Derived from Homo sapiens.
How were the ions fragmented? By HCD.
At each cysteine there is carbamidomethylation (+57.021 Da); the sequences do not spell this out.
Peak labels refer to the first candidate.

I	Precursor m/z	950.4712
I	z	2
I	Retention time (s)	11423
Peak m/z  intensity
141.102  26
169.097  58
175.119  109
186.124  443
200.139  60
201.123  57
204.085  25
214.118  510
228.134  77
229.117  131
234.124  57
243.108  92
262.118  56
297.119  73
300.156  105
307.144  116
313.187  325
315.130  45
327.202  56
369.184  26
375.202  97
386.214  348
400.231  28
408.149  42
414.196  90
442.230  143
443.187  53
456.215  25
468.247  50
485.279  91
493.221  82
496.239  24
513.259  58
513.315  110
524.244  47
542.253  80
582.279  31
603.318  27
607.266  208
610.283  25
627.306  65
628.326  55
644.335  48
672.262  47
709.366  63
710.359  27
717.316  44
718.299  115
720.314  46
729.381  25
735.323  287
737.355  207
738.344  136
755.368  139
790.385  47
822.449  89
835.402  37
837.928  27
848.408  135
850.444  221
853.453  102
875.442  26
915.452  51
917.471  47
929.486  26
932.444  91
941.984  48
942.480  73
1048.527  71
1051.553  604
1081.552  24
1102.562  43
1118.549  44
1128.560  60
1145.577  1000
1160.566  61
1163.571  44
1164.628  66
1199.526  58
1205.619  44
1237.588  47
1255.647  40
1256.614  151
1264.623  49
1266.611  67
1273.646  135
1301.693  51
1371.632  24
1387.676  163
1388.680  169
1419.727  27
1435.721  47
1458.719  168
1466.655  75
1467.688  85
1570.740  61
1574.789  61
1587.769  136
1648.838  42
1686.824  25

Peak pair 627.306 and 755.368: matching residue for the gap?
The interval measures 128.062 and matches glutamine (Q), residue mass 128.059.

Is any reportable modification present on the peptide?
No modification to report.

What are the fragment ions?
y2 +CK at 307.144 | y3 +W at 493.221 | y4 +N at 607.266 | y5 +Q at 735.323 | y6 +I at 848.408 | y8 +VT at 1048.527 | y9 +P at 1145.577 | y10 +Q at 1273.646 | y11 +N at 1387.676 | y12 +A at 1458.719 | y13 +E at 1587.769 | y14 +V at 1686.824 | b2 +NV at 214.118 | b3 +V at 313.187 | b4 +E at 442.230 | b6 +AN at 627.306 | b7 +Q at 755.368 | y5-17 at 718.299 | y9-17 at 1128.560 | y10-17 at 1256.614 | y13-17 at 1570.740 | b5-17 at 496.239 | b6-17 at 610.283 | b7-18 at 737.355 | b7-17 at 738.344 | a2 at 186.124 | int. VT at 201.123 | int. VE at 229.117 | int. NQ at 243.108 | int. EAN-18 at 297.119 | int. VEA at 300.156 | int. EAN at 315.130 | int. VEAN at 414.196 | int. EANQ at 443.187 | y11 iso1 at 1388.680

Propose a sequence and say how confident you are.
{"NVVEANQPVTIQNWCK": "confident, 99%"}

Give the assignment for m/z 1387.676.
The signal at m/z 1387.676 is annotated y11: the last 11 residues (NQPVTIQNWCK), charge 1+.